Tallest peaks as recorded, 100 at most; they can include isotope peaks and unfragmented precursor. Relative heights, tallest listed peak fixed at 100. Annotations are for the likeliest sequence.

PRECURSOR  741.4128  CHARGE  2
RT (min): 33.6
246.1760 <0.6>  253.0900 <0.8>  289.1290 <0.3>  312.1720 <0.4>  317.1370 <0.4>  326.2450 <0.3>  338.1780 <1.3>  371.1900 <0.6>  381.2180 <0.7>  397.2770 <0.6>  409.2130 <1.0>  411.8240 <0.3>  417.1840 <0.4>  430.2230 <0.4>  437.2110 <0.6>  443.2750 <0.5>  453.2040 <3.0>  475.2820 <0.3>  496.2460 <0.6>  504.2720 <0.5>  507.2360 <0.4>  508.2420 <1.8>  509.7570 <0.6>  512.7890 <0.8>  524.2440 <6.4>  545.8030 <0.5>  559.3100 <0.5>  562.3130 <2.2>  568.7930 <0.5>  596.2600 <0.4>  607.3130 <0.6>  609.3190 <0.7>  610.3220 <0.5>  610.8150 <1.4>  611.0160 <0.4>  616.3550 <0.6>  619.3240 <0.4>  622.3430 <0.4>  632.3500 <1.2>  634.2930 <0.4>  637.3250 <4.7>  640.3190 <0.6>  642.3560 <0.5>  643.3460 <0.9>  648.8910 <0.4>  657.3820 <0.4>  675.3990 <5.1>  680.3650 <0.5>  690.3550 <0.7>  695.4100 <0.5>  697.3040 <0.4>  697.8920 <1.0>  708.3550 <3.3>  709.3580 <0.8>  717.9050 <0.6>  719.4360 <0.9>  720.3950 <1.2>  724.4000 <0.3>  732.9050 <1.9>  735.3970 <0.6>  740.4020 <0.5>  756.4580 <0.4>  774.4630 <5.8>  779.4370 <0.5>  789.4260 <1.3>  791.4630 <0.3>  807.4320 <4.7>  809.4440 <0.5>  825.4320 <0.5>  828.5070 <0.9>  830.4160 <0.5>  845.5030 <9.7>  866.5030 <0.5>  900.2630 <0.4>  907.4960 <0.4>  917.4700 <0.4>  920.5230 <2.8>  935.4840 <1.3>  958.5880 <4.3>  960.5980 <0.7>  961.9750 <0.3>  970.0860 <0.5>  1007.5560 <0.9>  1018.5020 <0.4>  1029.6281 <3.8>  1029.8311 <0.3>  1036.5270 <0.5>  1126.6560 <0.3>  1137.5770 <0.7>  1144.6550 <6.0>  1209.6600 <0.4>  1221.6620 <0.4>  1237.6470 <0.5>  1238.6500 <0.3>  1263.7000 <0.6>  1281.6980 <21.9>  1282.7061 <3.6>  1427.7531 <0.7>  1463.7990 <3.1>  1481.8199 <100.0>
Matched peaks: 246.1760 [y2] | 253.0900 [internal-HD] | 338.1780 [b3] | 371.1900 [internal-DALA] | 397.2770 [internal-LAVL] | 430.2230 [internal-LSQT] | 437.2110 [internal-LHDA] | 453.2040 [b4] | 475.2820 [y4] | 496.2460 [a5] | 504.2720 [b10(2+)] | 524.2440 [b5] | 559.3100 [b11-H2O(2+)] | 562.3130 [y5] | 619.3240 [b6-H2O] | 632.3500 [y12-H2O(2+)] | 637.3250 [b6] | 657.3820 [y6-H2O] | 675.3990 [y6] | 680.3650 [a7] | 690.3550 [b7-H2O] | 697.8920 [y13(2+)] | 708.3550 [b7] | 709.3580 [b7+i] | 732.9050 [parent-NH3(2+)] | 756.4580 [y7-H2O] | 774.4630 [y7] | 779.4370 [a8] | 789.4260 [b8-H2O] | 807.4320 [b8] | 845.5030 [y8] | 920.5230 [b9] | 958.5880 [y9] | 1007.5560 [b10] | 1029.6281 [y10] | 1126.6560 [y11-H2O] | 1144.6550 [y11] | 1263.7000 [y12-H2O] | 1281.6980 [y12] | 1282.7061 [y12+i] | 1481.8199 [parent]
Putative IDs: {"SLHDALAVLSQTVK": "confident"}
Modified residues: none; Molecular formula: C65H112N18O21; Error: -9.4 ppm; Explained intensity: 85%; Cleavages seen: 11 of 13; From protein: T-complex protein 1 subunit beta (PDIGIT_LOCUS14949, A0A9W4XRN8); Protein positions: 386-399; Order taken from the database: Q11-T12, V13-K14

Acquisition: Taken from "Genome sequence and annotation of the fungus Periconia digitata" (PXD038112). Organism(s): Periconia digitata. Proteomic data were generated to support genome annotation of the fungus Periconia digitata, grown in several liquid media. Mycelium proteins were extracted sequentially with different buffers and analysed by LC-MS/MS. Mycelium ground in liquid nitrogen, sequential Tris/NaCl/urea/guanidine extraction, reduction, alkylation, trypsin digestion, C18 cleanup; nanoUHPLC timsTOF Pro PASEF DDA, Aurora C18 column, 57 min gradient. Recorded for this sample: strain: Y3 (CNCM I-4278); material: mycelium. Cleavage enzyme: trypsin. The instrument was timsTOF Pro.